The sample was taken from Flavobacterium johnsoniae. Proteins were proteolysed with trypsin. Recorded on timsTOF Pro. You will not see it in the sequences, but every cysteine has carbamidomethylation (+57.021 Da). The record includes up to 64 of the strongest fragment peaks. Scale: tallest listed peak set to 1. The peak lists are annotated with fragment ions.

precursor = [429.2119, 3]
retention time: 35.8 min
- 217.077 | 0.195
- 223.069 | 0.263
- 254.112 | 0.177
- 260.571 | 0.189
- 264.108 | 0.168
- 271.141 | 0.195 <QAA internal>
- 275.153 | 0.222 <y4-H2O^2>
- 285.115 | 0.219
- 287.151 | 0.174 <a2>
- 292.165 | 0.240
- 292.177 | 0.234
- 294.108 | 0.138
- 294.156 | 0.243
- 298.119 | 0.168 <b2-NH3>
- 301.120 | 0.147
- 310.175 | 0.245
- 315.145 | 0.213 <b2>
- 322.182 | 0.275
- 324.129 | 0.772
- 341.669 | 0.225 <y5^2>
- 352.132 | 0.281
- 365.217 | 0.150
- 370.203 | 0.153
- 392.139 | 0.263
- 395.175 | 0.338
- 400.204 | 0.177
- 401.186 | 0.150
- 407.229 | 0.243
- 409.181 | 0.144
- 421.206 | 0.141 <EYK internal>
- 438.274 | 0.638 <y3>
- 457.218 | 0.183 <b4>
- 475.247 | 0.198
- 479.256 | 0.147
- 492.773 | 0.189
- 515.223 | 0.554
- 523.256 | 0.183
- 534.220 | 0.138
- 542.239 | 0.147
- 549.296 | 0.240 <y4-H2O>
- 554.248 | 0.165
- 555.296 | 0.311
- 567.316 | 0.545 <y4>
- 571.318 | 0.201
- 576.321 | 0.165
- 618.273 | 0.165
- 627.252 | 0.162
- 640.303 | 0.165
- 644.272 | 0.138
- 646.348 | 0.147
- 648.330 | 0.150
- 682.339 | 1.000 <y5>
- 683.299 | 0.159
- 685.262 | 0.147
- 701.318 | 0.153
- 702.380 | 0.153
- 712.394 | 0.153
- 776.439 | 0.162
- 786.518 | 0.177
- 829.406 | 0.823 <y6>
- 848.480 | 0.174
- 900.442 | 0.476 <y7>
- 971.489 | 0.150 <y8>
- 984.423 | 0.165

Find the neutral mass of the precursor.
Neutral mass: 1284.614 Da; formula: (m/z − 1.00728) × 3.

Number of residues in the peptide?
Length: 10 residues.

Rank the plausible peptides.
WQAAFDEYKK
Confidence in the match: 98%
Runners-up: nothing close

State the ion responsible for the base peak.
The peak at m/z 682.339 comes from y5, that is, the last 5 residues (DEYKK), charge 1+.

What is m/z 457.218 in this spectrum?
m/z 457.218 = b4; the first 4 residues (WQAA), charge 1+.

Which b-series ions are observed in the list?
b2 and b4.

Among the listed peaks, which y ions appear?
y3, y4, y5, y6, y7 and y8.